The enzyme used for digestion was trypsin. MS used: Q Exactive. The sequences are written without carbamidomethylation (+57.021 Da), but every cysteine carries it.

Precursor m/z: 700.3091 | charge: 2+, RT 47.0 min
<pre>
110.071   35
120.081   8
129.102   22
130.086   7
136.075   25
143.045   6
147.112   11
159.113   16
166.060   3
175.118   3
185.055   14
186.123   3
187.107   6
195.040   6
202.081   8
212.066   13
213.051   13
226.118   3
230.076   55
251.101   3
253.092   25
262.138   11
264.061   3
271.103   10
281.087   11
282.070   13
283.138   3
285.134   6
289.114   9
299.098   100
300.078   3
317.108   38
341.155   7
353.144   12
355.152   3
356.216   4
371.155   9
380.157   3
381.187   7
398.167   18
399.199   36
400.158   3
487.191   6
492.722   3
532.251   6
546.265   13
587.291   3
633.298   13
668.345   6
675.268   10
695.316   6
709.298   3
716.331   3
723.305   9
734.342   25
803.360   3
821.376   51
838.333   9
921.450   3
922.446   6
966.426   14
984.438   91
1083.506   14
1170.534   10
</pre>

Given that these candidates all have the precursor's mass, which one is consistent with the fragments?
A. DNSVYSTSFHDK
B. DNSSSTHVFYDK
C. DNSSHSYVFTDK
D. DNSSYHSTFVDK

Answer: A
Matches among the b and y ions: 13 for A, 6 for B, 6 for C and 6 for D.

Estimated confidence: firm, 99%
Peak annotations: 147.11 = y1; 262.14 = y2; 399.20 = y3; 546.27 = y4; 633.30 = y5; 734.34 = y6; 821.38 = y7; 984.44 = y8; 492.72 = y8++; 1083.51 = y9; 1170.53 = y10; 230.08 = b2; 317.11 = b3; 129.10 = y1-H2O; 130.09 = y1-NH3; 381.19 = y3-H2O; 716.33 = y6-H2O; 803.36 = y7-H2O; 966.43 = y8-H2O; 212.07 = b2-H2O; 213.05 = b2-NH3; 299.10 = b3-H2O; 300.08 = b3-NH3; 398.17 = b4-H2O; 202.08 = a2; 289.11 = a3; 159.11 = SV-CO internal; 187.11 = SV internal; 251.10 = YS internal; 253.09 = HD internal; 285.13 = FH internal; 400.16 = FHD internal; 487.19 = SFHD internal; 110.07 = imm H; 120.08 = imm F; 136.08 = imm Y